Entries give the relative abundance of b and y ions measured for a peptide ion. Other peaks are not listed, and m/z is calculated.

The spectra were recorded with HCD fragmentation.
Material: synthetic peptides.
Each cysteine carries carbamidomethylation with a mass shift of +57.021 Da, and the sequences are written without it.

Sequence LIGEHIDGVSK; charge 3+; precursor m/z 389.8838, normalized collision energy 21
#1 [147.11,3] "y1"
#2 [227.18,7] "b2"
#3 [234.14,3] "y2"
#4 [378.21,12] "y7++"
#5 [389.71,1] "b7++"
#6 [442.73,1] "y8++"
#7 [471.24,100] "y9++"
#8 [505.26,3] "y5"
#9 [527.78,50] "y10++"
#10 [618.35,4] "y6"
#11 [755.40,2] "y7"

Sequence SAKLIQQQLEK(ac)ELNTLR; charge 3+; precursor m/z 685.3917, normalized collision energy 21
#1 [159.08,2] "b2"
#2 [175.12,25] "y1"
#3 [287.17,12] "b3"
#4 [288.20,19] "y2"
#5 [321.20,3] "b6++"
#6 [373.21,2] "y6++"
#7 [385.23,10] "b7++"
#8 [389.25,31] "y3"
#9 [400.26,14] "b4"
#10 [449.26,58] "b8++"
#11 [458.27,30] "y7++"
#12 [503.29,85] "y4"
#13 [505.80,50] "b9++"
#14 [513.34,55] "b5"
#15 [522.79,22] "y8++"
#16 [570.32,30] "b10++"
#17 [579.33,23] "y9++"
#18 [616.38,82] "y5"
#19 [641.40,35] "b6"
#20 [643.36,11] "y10++"
#21 [655.38,55] "b11++"
#22 [707.39,19] "y11++"
#23 [719.90,79] "b12++"
#24 [745.42,100] "y6"
#25 [769.46,25] "b7"
#26 [771.42,32] "y12++"
#27 [776.44,36] "b13++"
#28 [827.96,7] "y13++"
#29 [833.46,13] "b14++"
#30 [883.99,14] "b15++"
#31 [884.50,23] "y14++"
#32 [897.52,43] "b8"
#33 [915.53,80] "y7"
#34 [940.53,4] "b16++"
#35 [948.55,4] "y15++"
#36 [1010.60,26] "b9"
#37 [1044.57,74] "y8"
#38 [1139.64,26] "b10"
#39 [1157.65,35] "y9"
#40 [1285.71,6] "y10"
#41 [1309.75,3] "b11"

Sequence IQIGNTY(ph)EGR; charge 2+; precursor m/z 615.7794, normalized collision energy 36
#1 [175.12,15] "y1"
#2 [232.14,19] "y2"
#3 [242.15,80] "b2"
#4 [355.23,1] "b3"
#5 [361.18,9] "y3"
#6 [412.26,3] "b4"
#7 [604.21,13] "y4"
#8 [705.26,19] "y5"
#9 [819.30,13] "y6"
#10 [876.32,96] "y7"
#11 [989.41,100] "y8"

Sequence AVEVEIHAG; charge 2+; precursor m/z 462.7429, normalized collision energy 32
#1 [147.08,2] "y2"
#2 [171.11,60] "b2"
#3 [284.14,100] "y3"
#4 [300.16,14] "b3"
#5 [313.17,4] "y6++"
#6 [397.22,27] "y4"
#7 [526.26,25] "y5"
#8 [625.33,34] "y6"
#9 [754.37,44] "y7"
#10 [778.41,3] "b7"
#11 [853.44,3] "y8"

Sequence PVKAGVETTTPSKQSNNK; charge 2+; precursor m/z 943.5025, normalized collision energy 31
#1 [197.13,42] "b2"
#2 [261.16,19] "y2"
#3 [325.22,57] "b3"
#4 [396.26,62] "b4"
#5 [462.23,46] "y4"
#6 [552.35,68] "b6"
#7 [590.29,27] "y5"
#8 [681.39,32] "b7"
#9 [845.44,100] "y16++"
#10 [870.45,27] "b17++"
#11 [883.49,21] "b9"
#12 [894.98,23] "y17++"
#13 [902.47,97] "y8"
#14 [984.54,43] "b10"
#15 [1003.52,37] "y9"
#16 [1104.56,36] "y10"
#17 [1205.61,49] "y11"
#18 [1334.65,56] "y12"
#19 [1490.74,34] "y14"
#20 [1561.78,25] "y15"

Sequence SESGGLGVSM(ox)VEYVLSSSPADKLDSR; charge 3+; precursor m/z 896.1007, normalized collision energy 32
#1 [175.12,22] "y1"
#2 [217.08,61] "b2"
#3 [262.15,100] "y2"
#4 [304.11,12] "b3"
#5 [377.18,9] "y3"
#6 [418.16,15] "b5"
#7 [451.24,12] "y8++"
#8 [490.26,9] "y4"
#9 [531.24,10] "b6"
#10 [588.26,7] "b7"
#11 [618.36,39] "y5"
#12 [638.33,9] "y12++"
#13 [687.33,9] "b8"
#14 [733.38,13] "y6"
#15 [769.40,13] "y14++"
#16 [804.42,8] "y7"
#17 [833.92,15] "y15++"
#18 [883.45,22] "y16++"
#19 [901.47,69] "y8"
#20 [956.97,17] "y17++"
#21 [988.51,37] "y9"
#22 [1000.49,70] "y18++"
#23 [1050.02,10] "y19++"
#24 [1075.54,38] "y10"
#25 [1078.53,84] "y20++"
#26 [1135.07,8] "y21++"
#27 [1162.57,89] "y11"
#28 [1163.58,47] "y22++"
#29 [1192.09,13] "y23++"
#30 [1235.61,22] "y24++"
#31 [1275.65,71] "y12"
#32 [1374.72,29] "y13"
#33 [1537.79,17] "y14"
#34 [1666.83,8] "y15"

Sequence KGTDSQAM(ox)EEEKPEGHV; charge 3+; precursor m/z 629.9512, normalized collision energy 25
#1 [255.15,18] "y2"
#2 [312.17,32] "y3"
#3 [333.68,18] "y6++"
#4 [398.20,27] "y7++"
#5 [402.20,18] "b4"
#6 [418.18,23] "b8++"
#7 [462.72,18] "y8++"
#8 [482.71,14] "b9++"
#9 [538.26,50] "y5"
#10 [666.36,18] "y6"
#11 [688.33,23] "b7"
#12 [743.83,27] "y13++"
#13 [788.84,41] "b14++"
#14 [795.40,18] "y7"
#15 [817.35,45] "b15++"
#16 [835.36,14] "b8"
#17 [851.86,14] "y15++"
#18 [880.38,100] "y16++"
#19 [885.88,45] "b16++"
#20 [1093.45,23] "b10"
#21 [1222.49,18] "b11"

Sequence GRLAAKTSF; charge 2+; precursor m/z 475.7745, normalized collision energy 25
#1 [166.09,20] "y1"
#2 [214.13,5] "b2"
#3 [253.12,69] "y2"
#4 [299.20,4] "b6++"
#5 [327.21,3] "b3"
#6 [349.72,40] "b7++"
#7 [354.17,20] "y3"
#8 [393.24,69] "b8++"
#9 [398.25,8] "b4"
#10 [469.29,27] "b5"
#11 [482.26,7] "y4"
#12 [553.30,4] "y5"
#13 [597.38,100] "b6"
#14 [624.34,4] "y6"
#15 [698.43,44] "b7"
#16 [737.42,7] "y7"
#17 [785.46,4] "b8"

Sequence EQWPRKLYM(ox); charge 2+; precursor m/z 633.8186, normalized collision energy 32
#1 [166.05,51] "y1"
#2 [258.11,74] "b2"
#3 [329.12,34] "y2"
#4 [412.23,11] "y6++"
#5 [442.20,2] "y3"
#6 [444.19,6] "b3"
#7 [469.76,8] "b7++"
#8 [505.27,32] "y7++"
#9 [551.30,15] "b8++"
#10 [569.30,12] "y8++"
#11 [570.30,5] "y4"
#12 [697.34,3] "b5"
#13 [726.40,7] "y5"
#14 [823.45,100] "y6"
#15 [825.44,15] "b6"
#16 [938.52,25] "b7"
#17 [1009.53,48] "y7"
#18 [1101.58,16] "b8"

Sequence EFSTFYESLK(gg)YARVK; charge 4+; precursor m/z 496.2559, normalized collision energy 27
#1 [147.11,4] "y1"
#2 [246.18,3] "y2"
#3 [277.12,5] "b2"
#4 [318.70,2] "y5++"
#5 [360.22,6] "y8+++"
#6 [364.15,1] "b3"
#7 [402.28,4] "y3"
#8 [439.76,14] "y6++"
#9 [457.59,16] "y10+++"
#10 [465.20,6] "b4"
#11 [473.32,7] "y4"
#12 [496.31,22] "y7++"
#13 [506.61,13] "y11+++"
#14 [539.82,89] "y8++"
#15 [604.34,93] "y9++"
#16 [612.27,6] "b5"
#17 [636.38,15] "y5"
#18 [685.88,100] "y10++"
#19 [759.41,48] "y11++"
#20 [809.93,3] "y12++"
#21 [853.45,2] "y13++"
#22 [878.52,7] "y6"
#23 [1078.64,1] "y8"